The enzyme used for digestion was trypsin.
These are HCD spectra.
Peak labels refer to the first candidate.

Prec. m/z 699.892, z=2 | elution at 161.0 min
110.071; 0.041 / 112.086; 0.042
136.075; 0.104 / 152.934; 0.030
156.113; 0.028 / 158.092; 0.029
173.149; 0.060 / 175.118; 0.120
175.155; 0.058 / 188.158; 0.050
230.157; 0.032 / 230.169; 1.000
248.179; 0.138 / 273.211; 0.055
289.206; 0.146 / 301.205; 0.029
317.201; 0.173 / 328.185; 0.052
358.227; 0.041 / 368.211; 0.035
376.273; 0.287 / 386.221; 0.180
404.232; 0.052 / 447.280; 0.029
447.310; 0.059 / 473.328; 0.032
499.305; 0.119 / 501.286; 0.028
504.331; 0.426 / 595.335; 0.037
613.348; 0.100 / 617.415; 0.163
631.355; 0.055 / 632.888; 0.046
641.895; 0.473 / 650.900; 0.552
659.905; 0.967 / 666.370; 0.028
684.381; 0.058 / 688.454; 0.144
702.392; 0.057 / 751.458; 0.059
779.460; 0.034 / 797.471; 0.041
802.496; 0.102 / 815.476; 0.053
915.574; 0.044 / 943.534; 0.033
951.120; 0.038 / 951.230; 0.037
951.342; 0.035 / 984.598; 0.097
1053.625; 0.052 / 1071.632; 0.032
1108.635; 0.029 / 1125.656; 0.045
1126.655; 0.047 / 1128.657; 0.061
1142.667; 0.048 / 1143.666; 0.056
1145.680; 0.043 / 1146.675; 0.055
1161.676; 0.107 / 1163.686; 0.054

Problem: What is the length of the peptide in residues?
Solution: Peptide length = 9 residues.

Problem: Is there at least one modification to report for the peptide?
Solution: Yes; a TMT 6/10/11-plex tag on the N-terminus, phosphorylation on S2 and a TMT 6/10/11-plex tag on K9.

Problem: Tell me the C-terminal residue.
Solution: K, lysine.

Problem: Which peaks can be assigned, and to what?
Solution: 376.273 y1 +K[TMT6plex], 447.310 y2 +A, 504.331 y3 +G, 617.415 y4 +L, 688.454 y5 +A, 802.496 y6 +N, 915.574 y7 +L, 317.201 b1 +[TMT6plex]-S, 984.598 y8-H3PO4, 386.221 b2-H3PO4, 499.305 b3-H3PO4, 613.348 b4-H3PO4, 684.381 b5-H3PO4, 797.471 b6-H3PO4, 289.206 a1, 650.900 precursor-H3PO4^2+, 230.169 intact tag

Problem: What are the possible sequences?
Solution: [TMT6plex]-SS[Phospho]LNALGAK[TMT6plex]
Confidence: very strong, 99%

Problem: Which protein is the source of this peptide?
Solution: AAA+ ATPase domain-containing protein (CHLRE_14g627576v5, A0A2K3CYE9), residues 68 to 76.

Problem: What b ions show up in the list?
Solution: b1.

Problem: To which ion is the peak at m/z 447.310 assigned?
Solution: Peak m/z 447.310 -> y2: the last 2 residues (AK), charge 1+.